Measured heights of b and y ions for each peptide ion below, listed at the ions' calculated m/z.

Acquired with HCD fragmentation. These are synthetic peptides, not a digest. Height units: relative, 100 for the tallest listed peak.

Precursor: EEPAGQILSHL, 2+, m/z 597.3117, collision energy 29
132.102=1 (y1)
259.092=8 (b2)
269.161=5 (y2)
356.193=6 (y3)
468.269=100 (y9²⁺)
469.277=8 (y4)
582.361=7 (y5)
710.420=2 (y6)
767.441=14 (y7)
838.478=7 (y8)
935.531=19 (y9)

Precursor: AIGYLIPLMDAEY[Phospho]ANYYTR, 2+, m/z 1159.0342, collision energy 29
175.119=3 (y1)
185.128=4 (b2)
242.150=6 (b3)
276.167=4 (y2)
405.213=55 (b4)
439.230=5 (y3)
518.297=64 (b5)
602.293=5 (y4)
631.381=13 (b6)
716.336=4 (y5)
738.779=1 (y11²⁺)
787.373=4 (y6)
843.847=25 (y13²⁺)
900.389=7 (y14²⁺)
1030.403=6 (y7)
1230.483=18 (y9)
1345.510=15 (y10)
1476.550=9 (y11)
1686.687=100 (y13)
1799.771=6 (y14)

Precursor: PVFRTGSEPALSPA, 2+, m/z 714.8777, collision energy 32
187.108=100 (y2)
197.128=4 (b2)
274.140=26 (y3)
437.725=4 (b8²⁺)
486.251=17 (b9²⁺)
500.298=3 (b4)
521.769=21 (b10²⁺)
555.314=7 (y6)
578.311=4 (b11²⁺)
621.828=2 (b12²⁺)
670.354=1 (b13²⁺)
745.399=2 (b7)
874.442=23 (b8)
1042.532=24 (b10)
1155.616=18 (b11)
1242.648=35 (b12)

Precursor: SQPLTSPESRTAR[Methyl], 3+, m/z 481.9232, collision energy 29
189.135=1 (y1)
216.098=10 (b2)
302.680=2 (y5²⁺)
415.728=2 (y7²⁺)
459.244=3 (y8²⁺)
509.767=18 (y9²⁺)
566.309=10 (y10²⁺)
614.836=100 (y11²⁺)

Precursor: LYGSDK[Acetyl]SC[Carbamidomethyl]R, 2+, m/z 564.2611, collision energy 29
277.155=11 (b2)
334.176=5 (b3)
335.150=1 (y2)
397.677=1 (y6²⁺)
422.182=8 (y3)
426.187=2 (y7²⁺)
507.719=16 (y8²⁺)
592.287=8 (y4)
707.314=9 (y5)
794.346=13 (y6)
851.368=100 (y7)
1014.431=21 (y8)

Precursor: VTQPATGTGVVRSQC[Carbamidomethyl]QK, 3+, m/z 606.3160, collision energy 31
147.113=9 (y1)
201.123=5 (b2)
275.171=2 (y2)
329.182=2 (b3)
435.202=2 (y3)
497.272=7 (b5)
502.769=1 (y8²⁺)
531.280=2 (y9²⁺)
563.261=1 (y4)
581.803=3 (y10²⁺)
610.314=14 (y11²⁺)
650.293=3 (y5)
660.838=16 (y12²⁺)
696.357=15 (y13²⁺)
744.883=100 (y14²⁺)
806.394=3 (y6)
808.912=4 (y15²⁺)
905.462=4 (y7)
1004.531=5 (y8)
1061.552=5 (y9)
1162.600=2 (y10)
1219.621=5 (y11)
1320.669=3 (y12)
1391.706=2 (y13)

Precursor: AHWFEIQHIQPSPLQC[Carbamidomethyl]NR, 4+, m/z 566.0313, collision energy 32
175.119=24 (y1)
209.103=53 (b2)
225.100=3 (y3²⁺)
289.129=3 (y4²⁺)
289.162=5 (y2)
394.198=14 (y6²⁺)
395.183=18 (b3)
449.193=46 (y3)
486.240=3 (y8²⁺)
492.246=8 (b12³⁺)
525.251=21 (b8²⁺)
542.251=8 (b4)
577.251=96 (y4)
581.793=26 (b9²⁺)
645.823=100 (b10²⁺)
671.294=17 (b5)
675.341=8 (y11²⁺)
690.335=24 (y5)
737.865=20 (b12²⁺)
784.378=4 (b6)
787.388=63 (y6)
912.436=8 (b7)
1049.495=3 (b8)
1162.579=7 (b9)
1290.638=3 (b10)

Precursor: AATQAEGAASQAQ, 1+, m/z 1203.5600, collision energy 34
143.081=31 (b2)
147.076=43 (y1)
218.114=59 (y2)
244.129=26 (b3)
346.172=23 (y3)
372.188=100 (b4)
433.204=31 (y4)
443.225=96 (b5)
504.241=23 (y5)
572.267=41 (b6)
575.278=7 (y6)
629.289=67 (b7)
632.300=15 (y7)
700.326=60 (b8)
761.342=5 (y8)
771.363=27 (b9)
832.380=2 (y9)
858.395=7 (b10)
986.454=4 (b11)
1057.491=5 (b12)